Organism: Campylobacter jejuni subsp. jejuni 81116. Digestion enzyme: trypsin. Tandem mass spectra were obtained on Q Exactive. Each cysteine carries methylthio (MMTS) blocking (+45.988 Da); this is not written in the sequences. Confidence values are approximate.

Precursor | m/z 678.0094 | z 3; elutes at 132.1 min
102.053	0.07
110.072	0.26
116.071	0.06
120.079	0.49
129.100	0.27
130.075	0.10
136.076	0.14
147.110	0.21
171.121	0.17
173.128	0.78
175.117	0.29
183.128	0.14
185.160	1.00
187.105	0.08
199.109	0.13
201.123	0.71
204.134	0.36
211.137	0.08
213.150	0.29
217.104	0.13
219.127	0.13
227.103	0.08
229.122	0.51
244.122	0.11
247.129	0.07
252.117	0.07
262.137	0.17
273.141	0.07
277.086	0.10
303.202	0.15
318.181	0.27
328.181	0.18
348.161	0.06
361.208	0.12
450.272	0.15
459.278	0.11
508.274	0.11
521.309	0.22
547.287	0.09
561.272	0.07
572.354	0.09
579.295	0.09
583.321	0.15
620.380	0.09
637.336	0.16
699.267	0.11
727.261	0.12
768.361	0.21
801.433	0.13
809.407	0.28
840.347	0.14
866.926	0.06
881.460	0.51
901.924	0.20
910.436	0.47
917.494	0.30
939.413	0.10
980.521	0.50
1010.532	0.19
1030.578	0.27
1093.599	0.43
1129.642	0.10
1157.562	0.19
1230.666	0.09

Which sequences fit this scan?
1) LVSDGTDNHLVLMSFLDR	firm, 99%

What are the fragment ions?
imm(H) at 110.072, imm(F) at 120.079, y1 at 175.117, y5 at 637.336, y6 at 768.361, y14^2 at 809.407, y15^2 at 866.926, y7 at 881.460, y16-NH3^2 at 901.924, y16^2 at 910.436, b9 at 939.413, y8 at 980.521, y9 at 1093.599, y10 at 1230.666